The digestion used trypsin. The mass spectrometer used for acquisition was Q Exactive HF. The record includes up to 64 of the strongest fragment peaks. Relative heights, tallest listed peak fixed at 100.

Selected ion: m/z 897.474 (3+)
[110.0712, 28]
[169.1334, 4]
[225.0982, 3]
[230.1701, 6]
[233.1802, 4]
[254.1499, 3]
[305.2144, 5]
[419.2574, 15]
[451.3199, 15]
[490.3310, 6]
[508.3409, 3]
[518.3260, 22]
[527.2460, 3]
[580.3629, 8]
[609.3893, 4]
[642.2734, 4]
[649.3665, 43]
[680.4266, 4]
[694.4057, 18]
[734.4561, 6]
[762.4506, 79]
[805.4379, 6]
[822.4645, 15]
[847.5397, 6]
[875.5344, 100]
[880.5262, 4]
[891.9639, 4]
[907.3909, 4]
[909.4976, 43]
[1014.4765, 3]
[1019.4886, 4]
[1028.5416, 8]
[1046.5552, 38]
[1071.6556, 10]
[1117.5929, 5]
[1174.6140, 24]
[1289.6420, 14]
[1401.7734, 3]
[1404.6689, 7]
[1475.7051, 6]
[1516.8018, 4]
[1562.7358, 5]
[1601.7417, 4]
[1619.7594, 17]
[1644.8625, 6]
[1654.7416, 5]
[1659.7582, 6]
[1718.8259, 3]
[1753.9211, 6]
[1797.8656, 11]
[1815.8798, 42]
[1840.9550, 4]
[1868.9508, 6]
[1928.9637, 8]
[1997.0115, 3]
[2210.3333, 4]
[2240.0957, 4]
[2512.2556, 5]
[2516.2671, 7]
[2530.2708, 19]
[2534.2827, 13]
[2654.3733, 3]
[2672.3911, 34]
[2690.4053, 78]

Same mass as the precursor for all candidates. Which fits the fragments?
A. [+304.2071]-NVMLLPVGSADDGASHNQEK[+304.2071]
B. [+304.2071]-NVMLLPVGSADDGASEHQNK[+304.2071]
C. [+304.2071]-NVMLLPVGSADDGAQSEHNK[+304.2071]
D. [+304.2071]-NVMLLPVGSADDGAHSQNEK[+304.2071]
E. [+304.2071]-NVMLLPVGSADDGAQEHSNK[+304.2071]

Option D, [+304.2071]-NVMLLPVGSADDGAHSQNEK[+304.2071]. Series b and y, matched ions: 25 for A, 22 for B, 22 for C, 28 for D and 22 for E.

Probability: 99%
Explained peaks: y1 (451.3199); y2 (580.3629); y3 (694.4057); y4 (822.4645); y5 (909.4976); y6 (1046.5552); y7 (1117.5929); y8 (1174.6140); y9 (1289.6420); y10 (1404.6689); y11 (1475.7051); y12 (1562.7358); y13 (1619.7594); y14 (1718.8259); y15 (1815.8798); y16 (1928.9637); b1 (419.2574); b2 (518.3260); b3 (649.3665); b4 (762.4506); b5 (875.5344); b7 (1071.6556); b11 (1401.7734); b12 (1516.8018); b14 (1644.8625); b16 (1868.9508); b17 (1997.0115); b19 (2240.0957); y4-NH3 (805.4379); y6-H2O (1028.5416); y13-H2O (1601.7417); y15-H2O (1797.8656); a2 (490.3310); a4 (734.4561); a5 (847.5397); a16 (1840.9550); p (2690.4053); int. HS (225.0982); int. PVG (254.1499); int. PVGSAD (527.2460); immonium H (110.0712); intact tag (305.2144)